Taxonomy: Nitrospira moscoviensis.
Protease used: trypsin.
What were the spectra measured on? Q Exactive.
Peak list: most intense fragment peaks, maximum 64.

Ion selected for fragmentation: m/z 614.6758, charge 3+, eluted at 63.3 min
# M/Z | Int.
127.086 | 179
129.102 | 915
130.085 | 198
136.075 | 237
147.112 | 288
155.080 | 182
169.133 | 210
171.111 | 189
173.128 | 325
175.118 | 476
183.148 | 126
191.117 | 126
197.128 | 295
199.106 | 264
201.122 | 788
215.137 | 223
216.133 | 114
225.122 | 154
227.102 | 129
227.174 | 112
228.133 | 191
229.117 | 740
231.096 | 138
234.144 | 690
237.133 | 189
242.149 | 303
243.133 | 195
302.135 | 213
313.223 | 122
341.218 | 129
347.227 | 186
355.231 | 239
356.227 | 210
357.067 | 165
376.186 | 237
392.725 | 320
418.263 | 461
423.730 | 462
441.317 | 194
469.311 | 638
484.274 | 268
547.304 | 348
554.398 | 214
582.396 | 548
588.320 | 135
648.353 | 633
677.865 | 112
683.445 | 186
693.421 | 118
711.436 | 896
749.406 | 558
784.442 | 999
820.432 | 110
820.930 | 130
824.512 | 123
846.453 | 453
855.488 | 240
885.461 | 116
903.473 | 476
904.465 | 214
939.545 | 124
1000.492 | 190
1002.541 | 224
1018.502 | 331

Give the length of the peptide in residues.
Residue count: 18.

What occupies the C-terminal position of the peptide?
The residue is lysine (K).

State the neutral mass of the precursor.
Neutral mass: 1841.006 Da; formula: (m/z − 1.00728) × 3.

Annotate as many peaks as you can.
147.112	y1
234.144	y2
347.227	y3
418.263	y4
547.304	y5
648.353	y6
749.406	y7
846.453	y8
423.730	y8²⁺
903.473	y9
1018.502	y10
356.227	b4
469.311	b5
582.396	b6
711.436	b7
824.512	b8
939.545	b9
129.102	y1-H2O
130.085	y1-NH3
216.133	y2-H2O
201.122	y4-NH3²⁺
885.461	y9-H2O
1000.492	y10-H2O
693.421	b7-H2O
441.317	a5
554.398	a6
683.445	a7
127.086	internal GP-CO
155.080	internal GP
171.111	internal PT-CO
199.106	internal PT
215.137	internal LE-CO
225.122	internal LE-H2O
227.174	internal LL
228.133	internal VGA
229.117	internal LD
231.096	internal TE
242.149	internal GAL
243.133	internal LE
302.135	internal TEA
341.218	internal VGAL
355.231	internal GALL

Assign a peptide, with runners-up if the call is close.
KVGALLELDGPTTEALSK (prob. 0.99)

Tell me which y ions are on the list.
y1, y2, y3, y4, y5, y6, y7, y8, y9 and y10.

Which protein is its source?
Cyanate hydratase (cynS, A0A0K2GAS4), residues 52 to 69.